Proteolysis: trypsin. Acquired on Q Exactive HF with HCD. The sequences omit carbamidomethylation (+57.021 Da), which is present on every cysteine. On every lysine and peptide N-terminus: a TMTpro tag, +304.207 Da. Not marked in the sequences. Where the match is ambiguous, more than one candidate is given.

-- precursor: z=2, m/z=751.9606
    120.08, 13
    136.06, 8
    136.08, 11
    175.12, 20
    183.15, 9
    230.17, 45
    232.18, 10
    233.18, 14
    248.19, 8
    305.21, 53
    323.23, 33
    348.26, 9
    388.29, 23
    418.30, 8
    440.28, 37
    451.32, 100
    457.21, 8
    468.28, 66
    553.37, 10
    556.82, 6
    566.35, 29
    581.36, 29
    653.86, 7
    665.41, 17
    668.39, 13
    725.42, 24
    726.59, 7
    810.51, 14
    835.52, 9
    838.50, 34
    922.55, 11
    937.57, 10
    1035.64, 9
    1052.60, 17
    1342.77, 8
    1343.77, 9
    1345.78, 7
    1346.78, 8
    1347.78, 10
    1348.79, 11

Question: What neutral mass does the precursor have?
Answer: Evaluating 2 × (m/z − 1.00728) gives 1501.907 Da.

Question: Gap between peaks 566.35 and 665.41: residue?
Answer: They sit 99.06 apart, and that matches valine (V) (residue mass 99.07).

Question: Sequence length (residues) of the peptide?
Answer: It contains 8 residues.

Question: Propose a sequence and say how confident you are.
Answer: YLSGLVDK - 99%

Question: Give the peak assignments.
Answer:
| m/z | ion |
|---|---|
| 451.32 | y1 |
| 468.28 | b1 |
| 305.21 | intact tag |
| 440.28 | a1 |
| 838.50 | b5 |
| 566.35 | y2 |
| 581.36 | b2 |
| 725.42 | b4 |
| 1052.60 | b7 |
| 665.41 | y3 |
| 810.51 | a5 |
| 668.39 | b3 |
| 136.08 | imm. Y |
| 922.55 | y6 |
| 937.57 | b6 |
| 553.37 | a2 |
| 1035.64 | y7 |
| 835.52 | y5 |

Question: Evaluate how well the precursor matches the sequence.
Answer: From the calculated m/z, 751.9573, an error of +4.3 ppm follows.